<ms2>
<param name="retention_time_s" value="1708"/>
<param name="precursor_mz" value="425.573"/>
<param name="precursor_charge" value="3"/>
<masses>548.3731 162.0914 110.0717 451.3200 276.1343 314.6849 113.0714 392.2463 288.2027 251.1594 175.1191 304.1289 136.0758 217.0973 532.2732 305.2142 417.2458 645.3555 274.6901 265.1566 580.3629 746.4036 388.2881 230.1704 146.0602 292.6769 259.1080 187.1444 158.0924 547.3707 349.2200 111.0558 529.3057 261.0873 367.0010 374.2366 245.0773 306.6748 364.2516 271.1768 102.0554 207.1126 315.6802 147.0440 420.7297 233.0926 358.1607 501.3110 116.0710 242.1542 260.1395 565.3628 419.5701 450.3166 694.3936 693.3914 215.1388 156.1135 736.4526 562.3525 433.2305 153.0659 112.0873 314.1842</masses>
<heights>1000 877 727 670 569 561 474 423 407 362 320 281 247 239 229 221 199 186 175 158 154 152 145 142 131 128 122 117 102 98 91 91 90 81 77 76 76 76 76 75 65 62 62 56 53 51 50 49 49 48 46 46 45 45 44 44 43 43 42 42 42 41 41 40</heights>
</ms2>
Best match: [TMTpro]-SHTIDEIR
Confidence: almost certain, 99%
Competing matches: none
Molecular formula: C48[13C]7H92N14[15N]2O18; Share of listed intensity explained: 33%; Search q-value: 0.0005; Precursor neutral mass: 1273.697 Da
Annotated peaks:
  102.0554 imm. E
  110.0717 imm. H
  112.0873 imm. R-17
  158.0924 y1-17
  175.1191 y1
  265.1566 b2(2+)
  271.1768 y2-17
  288.2027 y2
  305.2142 tag ion
  306.6748 b3-18(2+)
  315.6802 b3(2+)
  358.1607 internal IDE
  364.2516 a1
  392.2463 b1
  417.2458 y3
  419.5701 parent-18(3+)
  420.7297 b5-18(2+)
  433.2305 y7-18(2+)
  501.3110 a2
  529.3057 b2
  532.2732 y4
  645.3555 y5
  746.4036 y6

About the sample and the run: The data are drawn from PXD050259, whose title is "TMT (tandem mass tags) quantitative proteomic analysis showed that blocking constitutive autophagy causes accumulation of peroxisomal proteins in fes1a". Material from Arabidopsis thaliana was analysed. Proteolytic enzyme: trypsin. Fragment spectra were generated by HCD and measured on Q Exactive HF.